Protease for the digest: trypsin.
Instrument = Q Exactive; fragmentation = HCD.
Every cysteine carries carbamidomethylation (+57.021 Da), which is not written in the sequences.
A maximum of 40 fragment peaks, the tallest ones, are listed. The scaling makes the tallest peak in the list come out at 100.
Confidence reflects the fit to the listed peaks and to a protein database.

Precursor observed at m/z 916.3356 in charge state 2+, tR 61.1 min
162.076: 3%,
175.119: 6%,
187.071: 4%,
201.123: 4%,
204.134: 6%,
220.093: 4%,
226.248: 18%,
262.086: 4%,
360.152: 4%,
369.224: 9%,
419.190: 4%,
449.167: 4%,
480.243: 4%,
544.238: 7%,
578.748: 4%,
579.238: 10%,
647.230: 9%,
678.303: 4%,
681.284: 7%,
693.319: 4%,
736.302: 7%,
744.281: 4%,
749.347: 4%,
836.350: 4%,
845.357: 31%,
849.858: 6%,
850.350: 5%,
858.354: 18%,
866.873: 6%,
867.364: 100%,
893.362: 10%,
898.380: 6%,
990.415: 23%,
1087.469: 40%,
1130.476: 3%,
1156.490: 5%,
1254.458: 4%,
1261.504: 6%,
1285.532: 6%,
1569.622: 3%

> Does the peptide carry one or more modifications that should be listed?
Yes, modified as follows: phosphorylation on S6.

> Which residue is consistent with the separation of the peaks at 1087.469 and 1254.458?
The interval measures 166.989 and matches serine (S) with phosphorylation, residue mass 166.998.

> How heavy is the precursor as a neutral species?
Subtract 1.00728 from the m/z and multiply the result by 2: 1830.657 Da.

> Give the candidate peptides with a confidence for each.
FDGEES[Phospho]PPPDFDEDR, probability 0.99

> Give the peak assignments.
175.119 is y1 | 187.071 is GE internal | 419.190 is y3 | 449.167 is b4 | 544.238 is y9++ | 578.748 is y10-H3PO4++ | 647.230 is b6-H3PO4 | 681.284 is y5 | 736.302 is y13-H3PO4++ | 744.281 is b7-H3PO4 | 893.362 is y7 | 990.415 is y8 | 1087.469 is y9 | 1156.490 is y10-H3PO4 | 1254.458 is y10 | 1285.532 is y11-H3PO4

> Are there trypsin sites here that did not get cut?
No, none.

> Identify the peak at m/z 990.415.
The peak at m/z 990.415 is the ion y8, which here means the last 8 residues (PPDFDEDR), charge 1+.

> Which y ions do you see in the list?
y1, y3, y5, y7, y8, y9 and y10.

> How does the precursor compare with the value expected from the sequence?
The m/z should be 916.3384 in theory, so the error is -3.0 ppm.